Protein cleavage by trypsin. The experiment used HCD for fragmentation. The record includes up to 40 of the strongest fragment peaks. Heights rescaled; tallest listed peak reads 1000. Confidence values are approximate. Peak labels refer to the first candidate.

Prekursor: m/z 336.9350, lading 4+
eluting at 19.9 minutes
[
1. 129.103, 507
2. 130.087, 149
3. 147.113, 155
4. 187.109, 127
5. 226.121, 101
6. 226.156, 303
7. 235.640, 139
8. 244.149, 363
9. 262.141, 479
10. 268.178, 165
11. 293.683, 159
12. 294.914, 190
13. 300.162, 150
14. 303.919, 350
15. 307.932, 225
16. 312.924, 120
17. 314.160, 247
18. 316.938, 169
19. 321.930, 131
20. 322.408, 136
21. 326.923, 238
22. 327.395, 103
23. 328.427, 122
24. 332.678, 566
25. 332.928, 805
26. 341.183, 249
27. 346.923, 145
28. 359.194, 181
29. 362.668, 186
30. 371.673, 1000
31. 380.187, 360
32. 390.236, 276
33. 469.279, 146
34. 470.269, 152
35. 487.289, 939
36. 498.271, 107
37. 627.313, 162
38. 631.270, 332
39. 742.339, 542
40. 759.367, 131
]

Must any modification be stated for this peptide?
Modifications to report: none.

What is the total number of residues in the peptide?
Residue count: 11.

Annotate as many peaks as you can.
129.103 is y1-H2O+, 130.087 is y1-NH3+, 147.113 is y1+, 187.109 is y3-NH3++, 226.156 is internal PK, 244.149 is y4++, 262.141 is y2+, 268.178 is b2-NH3+, 293.683 is y5++, 314.160 is b5-NH3++, 332.678 is precursor-NH3++++, 332.928 is precursor-NH3++++ M+1, 341.183 is internal PKD, 371.673 is b6-NH3++, 380.187 is b6++, 390.236 is y3+, 469.279 is y4-H2O+, 487.289 is y4+, 498.271 is b4-NH3+, 627.313 is b5-NH3+, 742.339 is b6-NH3+, 759.367 is b6+

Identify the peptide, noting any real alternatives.
1) KRETEDVPKDK [99%]

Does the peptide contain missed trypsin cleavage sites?
3 found, after K1, R2 and K9.